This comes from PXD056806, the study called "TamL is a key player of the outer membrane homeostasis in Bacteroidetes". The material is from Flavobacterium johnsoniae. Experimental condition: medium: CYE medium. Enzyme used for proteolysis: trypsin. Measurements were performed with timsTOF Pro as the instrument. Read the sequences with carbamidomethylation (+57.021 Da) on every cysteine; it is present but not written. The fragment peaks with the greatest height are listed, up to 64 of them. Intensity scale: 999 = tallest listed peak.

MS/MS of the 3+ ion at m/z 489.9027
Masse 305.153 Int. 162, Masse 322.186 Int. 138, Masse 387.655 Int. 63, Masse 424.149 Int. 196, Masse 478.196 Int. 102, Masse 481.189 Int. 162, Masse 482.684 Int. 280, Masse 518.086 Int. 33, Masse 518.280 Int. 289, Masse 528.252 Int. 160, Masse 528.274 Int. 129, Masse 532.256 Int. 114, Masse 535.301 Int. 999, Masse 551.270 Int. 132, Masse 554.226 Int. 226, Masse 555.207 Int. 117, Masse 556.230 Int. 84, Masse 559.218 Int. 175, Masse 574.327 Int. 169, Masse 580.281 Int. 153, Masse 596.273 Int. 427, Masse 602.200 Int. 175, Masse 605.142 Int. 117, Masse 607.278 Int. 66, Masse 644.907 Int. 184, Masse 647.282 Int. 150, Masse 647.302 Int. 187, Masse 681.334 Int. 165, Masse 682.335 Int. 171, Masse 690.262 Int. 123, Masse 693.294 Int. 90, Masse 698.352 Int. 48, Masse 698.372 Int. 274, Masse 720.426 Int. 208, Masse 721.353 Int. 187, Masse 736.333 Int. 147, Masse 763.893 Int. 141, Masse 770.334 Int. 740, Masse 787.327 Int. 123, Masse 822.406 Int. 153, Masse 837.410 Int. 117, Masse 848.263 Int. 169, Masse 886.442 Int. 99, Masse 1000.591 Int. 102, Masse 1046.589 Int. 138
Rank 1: SKFDEYYNVFR, very high
Mods: none; Formula: C69H94N16O20; Calculated monoisotopic mass: 1466.6830 Da; Precursor error: +2.2 ppm; Bond coverage: 5 of 10; Neutral mass: 1466.686 Da
Labelled peaks: 535.301 -> y4 | 770.334 -> b6 | 518.280 -> y4-NH3 | 647.302 -> b10++ | 681.334 -> y5-NH3 | 322.186 -> y2 | 555.207 -> int FDEY | 607.278 -> b5 | 698.352 -> y5